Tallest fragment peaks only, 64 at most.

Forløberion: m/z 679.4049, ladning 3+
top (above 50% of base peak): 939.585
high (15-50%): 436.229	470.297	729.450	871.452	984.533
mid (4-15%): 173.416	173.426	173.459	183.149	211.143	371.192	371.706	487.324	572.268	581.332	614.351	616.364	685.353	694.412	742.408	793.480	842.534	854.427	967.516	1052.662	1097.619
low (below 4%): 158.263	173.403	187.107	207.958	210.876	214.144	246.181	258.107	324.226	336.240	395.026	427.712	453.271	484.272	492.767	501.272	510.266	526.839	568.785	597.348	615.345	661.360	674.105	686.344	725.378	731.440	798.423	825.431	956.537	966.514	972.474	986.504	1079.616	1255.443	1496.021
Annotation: 246.18 y2 +VK | 487.32 y4 +QI | 616.36 y5 +E | 729.45 y6 +L | 842.53 y7 +L | 939.59 y8 +P | 470.30 y8^2 | 1052.66 y9 +L | 526.84 y9^2 | 614.35 b5 | 742.41 b6 +Q | 371.71 b6^2 | 871.45 b7 +E | 436.23 b7^2 | 984.53 b8 +I | 492.77 b8^2 | 1097.62 b9 +L | 725.38 b6-17 | 854.43 b7-17 | 427.71 b7-17^2 | 967.52 b8-17 | 1079.62 b9-18 | 956.54 a8 | 183.15 int(LP-28) | 211.14 int(LP) | 258.11 int(QE) | 324.23 int(ILP) | 371.19 int(IQE) | 453.27 int(EILP) | 581.33 int(PLLEQ) | 694.41 int(PLLEQI)
First choice: K[+58.0055]ISNIQEILPLLEQIVK
Certainty: likely

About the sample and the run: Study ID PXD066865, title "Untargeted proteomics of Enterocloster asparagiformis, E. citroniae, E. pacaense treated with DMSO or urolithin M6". Recorded for this sample: material: cell lysate; treatment: vehicle (DMSO); time: 4 h. Digestion enzyme: trypsin. For these measurements the instrument was Orbitrap Fusion.